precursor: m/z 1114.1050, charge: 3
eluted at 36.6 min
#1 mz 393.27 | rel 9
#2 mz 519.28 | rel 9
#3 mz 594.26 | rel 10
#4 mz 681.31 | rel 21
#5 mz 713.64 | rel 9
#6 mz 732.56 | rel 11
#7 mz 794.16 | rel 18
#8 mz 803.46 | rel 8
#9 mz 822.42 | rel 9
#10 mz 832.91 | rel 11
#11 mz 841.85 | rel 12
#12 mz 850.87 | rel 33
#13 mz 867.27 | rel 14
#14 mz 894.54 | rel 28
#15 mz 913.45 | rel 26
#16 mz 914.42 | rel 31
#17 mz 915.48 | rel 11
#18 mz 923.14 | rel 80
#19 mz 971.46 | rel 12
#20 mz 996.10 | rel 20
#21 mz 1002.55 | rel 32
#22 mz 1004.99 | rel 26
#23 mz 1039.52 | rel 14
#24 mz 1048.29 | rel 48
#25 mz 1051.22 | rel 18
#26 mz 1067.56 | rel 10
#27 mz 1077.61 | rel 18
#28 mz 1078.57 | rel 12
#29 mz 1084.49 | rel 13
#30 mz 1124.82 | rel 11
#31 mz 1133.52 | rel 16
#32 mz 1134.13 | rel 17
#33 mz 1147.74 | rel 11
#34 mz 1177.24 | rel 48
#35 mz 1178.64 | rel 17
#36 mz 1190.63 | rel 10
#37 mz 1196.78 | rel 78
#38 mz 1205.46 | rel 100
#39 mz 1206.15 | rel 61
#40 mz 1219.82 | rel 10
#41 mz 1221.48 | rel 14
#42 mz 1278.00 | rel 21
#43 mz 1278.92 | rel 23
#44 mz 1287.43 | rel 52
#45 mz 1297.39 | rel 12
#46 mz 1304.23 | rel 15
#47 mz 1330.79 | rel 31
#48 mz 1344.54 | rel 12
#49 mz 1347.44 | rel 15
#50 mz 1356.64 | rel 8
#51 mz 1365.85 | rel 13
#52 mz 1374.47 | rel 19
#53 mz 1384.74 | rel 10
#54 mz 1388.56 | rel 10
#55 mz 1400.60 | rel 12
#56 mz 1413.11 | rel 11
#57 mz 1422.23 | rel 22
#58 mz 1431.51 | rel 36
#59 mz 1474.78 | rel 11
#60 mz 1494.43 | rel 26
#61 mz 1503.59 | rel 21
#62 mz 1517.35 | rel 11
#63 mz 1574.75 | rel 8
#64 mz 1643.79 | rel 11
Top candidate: [Formyl]-GSYGSGGSSYGSGGGSYGSGGGGGGHGSYGSGSSSGGYR
Match probability: 75%
Also possible: GS[Formyl]YGSGGSSYGSGGGSYGSGGGGGGHGSYGSGSSSGGYR (prob. 10%)
The site of the modification is ambiguous.
Protein: Keratin, type II cytoskeletal 1 (KRT1, P04264)
Residues: 550-588
Fragment assignments (first sequence): 393.27 -> b4, 519.28 -> b6-18, 594.26 -> b7, 681.31 -> b8, 822.42 -> y19(2+), 850.87 -> y20(2+), 894.54 -> y21(2+), 914.42 -> y10, 915.48 -> y10 M+1, 923.14 -> y22(2+), 1002.55 -> y36(3+), 1048.29 -> y24(2+), 1067.56 -> y25-18(2+), 1077.61 -> y11, 1078.57 -> y11 M+1, 1133.52 -> y27(2+), 1177.24 -> y28(2+), 1205.46 -> y29(2+), 1221.48 -> y13, 1287.43 -> y30(2+), 1330.79 -> y31(2+), 1374.47 -> y32(2+), 1422.23 -> y34-18(2+), 1431.51 -> y34(2+), 1474.78 -> y35(2+), 1503.59 -> y36(2+), 1574.75 -> b38-18(2+), 1643.79 -> y19

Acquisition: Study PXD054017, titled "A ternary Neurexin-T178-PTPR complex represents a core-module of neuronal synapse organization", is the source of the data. Organisms in this study: Mus musculus and Rattus norvegicus. The peptides come from proteins digested with trypsin. Fragments were measured at unit resolution, so match them within 0.5 m/z.